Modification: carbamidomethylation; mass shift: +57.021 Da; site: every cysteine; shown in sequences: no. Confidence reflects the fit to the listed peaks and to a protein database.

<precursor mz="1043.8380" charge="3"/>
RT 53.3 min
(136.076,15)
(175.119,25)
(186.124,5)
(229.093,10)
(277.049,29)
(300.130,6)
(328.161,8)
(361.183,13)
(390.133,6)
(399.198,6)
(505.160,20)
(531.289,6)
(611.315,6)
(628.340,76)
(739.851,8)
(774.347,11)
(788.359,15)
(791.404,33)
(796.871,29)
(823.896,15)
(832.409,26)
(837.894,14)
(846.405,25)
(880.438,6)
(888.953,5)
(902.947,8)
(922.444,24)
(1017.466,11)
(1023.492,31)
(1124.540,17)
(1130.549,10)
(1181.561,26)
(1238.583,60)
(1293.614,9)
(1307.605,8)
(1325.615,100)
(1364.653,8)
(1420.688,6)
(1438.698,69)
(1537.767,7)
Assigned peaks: nothing assigned
Likeliest peptide: unassigned
Neutral mass: 3128.492 Da

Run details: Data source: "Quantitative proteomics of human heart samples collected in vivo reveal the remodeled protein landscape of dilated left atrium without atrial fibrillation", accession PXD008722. In terms of species, the sample is from Homo sapiens. Recorded for this sample: material: right atrium biopsy; clinical group: mitral valve regurgitation; fraction: 11. The enzyme used for digestion was trypsin. Run on Q Exactive, fragmented with HCD.